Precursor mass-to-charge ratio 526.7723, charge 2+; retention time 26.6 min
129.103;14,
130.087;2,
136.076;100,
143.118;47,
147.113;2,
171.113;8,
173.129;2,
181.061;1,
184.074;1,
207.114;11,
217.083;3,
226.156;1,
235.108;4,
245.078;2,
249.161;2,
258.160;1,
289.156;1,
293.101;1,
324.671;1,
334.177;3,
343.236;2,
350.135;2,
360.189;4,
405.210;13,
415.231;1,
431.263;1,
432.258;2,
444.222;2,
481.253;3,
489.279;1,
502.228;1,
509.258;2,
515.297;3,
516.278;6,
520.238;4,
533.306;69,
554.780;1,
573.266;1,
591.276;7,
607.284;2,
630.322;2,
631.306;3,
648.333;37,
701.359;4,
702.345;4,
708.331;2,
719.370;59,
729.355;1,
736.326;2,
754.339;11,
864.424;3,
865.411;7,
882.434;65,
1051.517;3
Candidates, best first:
1. GLYADTREK 0.99
Mods: none
Calculated mass: 1051.5298 Da
Precursor error: +0.2 ppm
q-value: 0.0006
From protein: Nuclear cap-binding protein subunit 3 (NCBP3, Q53F19)
Position in protein: 532-540
Species: Homo sapiens
Order not fixed by the main ion series: G1-L2, R7-E8
What each peak is:
147.113	y1
432.258	y3
533.306	y4
648.333	y5
324.671	y5++
719.370	y6
360.189	y6++
882.434	y7
171.113	b2
334.177	b3
405.210	b4
520.238	b5
129.103	y1-H2O
130.087	y1-NH3
415.231	y3-NH3
515.297	y4-H2O
516.278	y4-NH3
630.322	y5-H2O
631.306	y5-NH3
701.359	y6-H2O
702.345	y6-NH3
864.424	y7-H2O
865.411	y7-NH3
502.228	b5-H2O
143.118	a2
207.114	int. YA-CO
217.083	int. DT
235.108	int. YA
350.135	int. YAD
444.222	int. ADTR
136.076	Y immonium

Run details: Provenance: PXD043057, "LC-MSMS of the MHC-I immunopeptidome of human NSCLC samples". The sample derives from Homo sapiens. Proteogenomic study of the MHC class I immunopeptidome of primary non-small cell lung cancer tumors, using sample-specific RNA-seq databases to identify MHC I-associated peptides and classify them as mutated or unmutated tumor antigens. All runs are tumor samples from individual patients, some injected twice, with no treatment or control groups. The sample: material: lung tumor tissue; clinical group: non-small cell lung carcinoma; extract: MHC class I immunoprecipitation (W6/32), eluted peptides. Sample preparation did not include digestion with a protease. The instrument used was orbitrap.